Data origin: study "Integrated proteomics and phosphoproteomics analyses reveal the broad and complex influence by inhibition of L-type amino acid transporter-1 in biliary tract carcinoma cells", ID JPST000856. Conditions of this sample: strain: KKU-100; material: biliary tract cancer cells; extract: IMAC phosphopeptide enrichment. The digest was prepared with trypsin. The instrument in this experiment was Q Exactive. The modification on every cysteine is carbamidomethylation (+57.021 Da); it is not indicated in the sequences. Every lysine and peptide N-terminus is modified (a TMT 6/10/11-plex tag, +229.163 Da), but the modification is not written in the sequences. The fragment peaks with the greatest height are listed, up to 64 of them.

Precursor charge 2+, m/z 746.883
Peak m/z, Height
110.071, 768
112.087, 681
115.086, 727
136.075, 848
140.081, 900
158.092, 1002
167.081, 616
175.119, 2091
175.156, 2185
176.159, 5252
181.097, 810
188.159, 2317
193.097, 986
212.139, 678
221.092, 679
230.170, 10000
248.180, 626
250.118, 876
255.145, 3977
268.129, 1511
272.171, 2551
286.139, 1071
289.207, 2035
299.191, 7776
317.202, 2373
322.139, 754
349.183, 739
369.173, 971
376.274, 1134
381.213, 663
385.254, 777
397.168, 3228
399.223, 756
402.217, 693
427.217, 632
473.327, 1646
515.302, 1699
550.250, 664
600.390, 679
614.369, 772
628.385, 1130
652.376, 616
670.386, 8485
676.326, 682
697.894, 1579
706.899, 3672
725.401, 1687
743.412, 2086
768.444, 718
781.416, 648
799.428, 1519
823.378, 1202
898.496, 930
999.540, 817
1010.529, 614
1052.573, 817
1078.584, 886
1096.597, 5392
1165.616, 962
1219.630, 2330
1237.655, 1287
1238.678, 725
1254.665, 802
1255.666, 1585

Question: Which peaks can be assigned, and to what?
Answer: 175.119 y(1) +R | 272.171 y(2) +P | 385.254 y(3) +L | 670.386 y(6) +PST | 799.428 y(7) +E | 898.496 y(8) +V | 999.540 y(9) +T | 1096.597 y(10) +P | 397.168 b(1) +S[Phospho] | 823.378 b(5) | 158.092 y(1)-NH3 | 255.145 y(2)-NH3 | 652.376 y(6)-H2O | 781.416 y(7)-H2O | 1078.584 y(10)-H2O | 676.326 b(4)-H2O | 725.401 b(5)-H3PO4 | 1010.529 b(8)-H3PO4 | 369.173 a(1) | 697.894 prec-H3PO4++ | 268.129 internal PST-H2O | 286.139 internal PST | 399.223 internal PSTL | 427.217 internal PTVE | 112.087 immonium R-NH3 | 230.170 tag ion

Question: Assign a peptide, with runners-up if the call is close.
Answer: S[Phospho]PTVEPSTLPR (99%)

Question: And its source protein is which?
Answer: Uncharacterized protein KIAA1671 (KIAA1671, Q9BY89), residues 1224 to 1234.

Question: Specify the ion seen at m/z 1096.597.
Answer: m/z 1096.597 = y(10); the last 10 residues (PTVEPSTLPR), charge 1+.

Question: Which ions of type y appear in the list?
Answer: y1, y2, y3, y6, y7, y8, y9 and y10.

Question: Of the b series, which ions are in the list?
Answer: b1 and b5.